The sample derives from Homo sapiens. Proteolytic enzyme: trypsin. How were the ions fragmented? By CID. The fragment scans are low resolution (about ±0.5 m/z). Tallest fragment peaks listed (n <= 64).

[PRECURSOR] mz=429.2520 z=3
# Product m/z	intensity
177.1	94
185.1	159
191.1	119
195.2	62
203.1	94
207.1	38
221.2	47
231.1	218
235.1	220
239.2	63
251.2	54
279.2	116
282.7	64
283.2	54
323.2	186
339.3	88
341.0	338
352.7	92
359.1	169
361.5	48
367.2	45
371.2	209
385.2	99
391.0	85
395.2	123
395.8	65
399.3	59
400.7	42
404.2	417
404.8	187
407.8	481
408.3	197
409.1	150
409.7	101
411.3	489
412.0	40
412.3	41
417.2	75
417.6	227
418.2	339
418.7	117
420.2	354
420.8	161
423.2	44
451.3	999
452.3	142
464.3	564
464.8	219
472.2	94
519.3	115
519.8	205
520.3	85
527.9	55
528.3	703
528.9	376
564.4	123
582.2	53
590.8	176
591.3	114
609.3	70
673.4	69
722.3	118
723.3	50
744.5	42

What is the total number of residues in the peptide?
8 residues in total.

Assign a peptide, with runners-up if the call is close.
DDQIHILK(+304.21) 99%

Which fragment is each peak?
y1 451.3
y2 564.4
y2^2 282.7
y3^2 339.3
y4^2 407.8
y5^2 464.3
y6^2 528.3
b2 231.1
b3 359.1
b4 472.2
b5 609.3
b6 722.3
b7^2 418.2
b3-H2O 341.0
a2 203.1
b6-H2O^2 or y6^3 352.7
y1 13C 452.3
b6 13C 723.3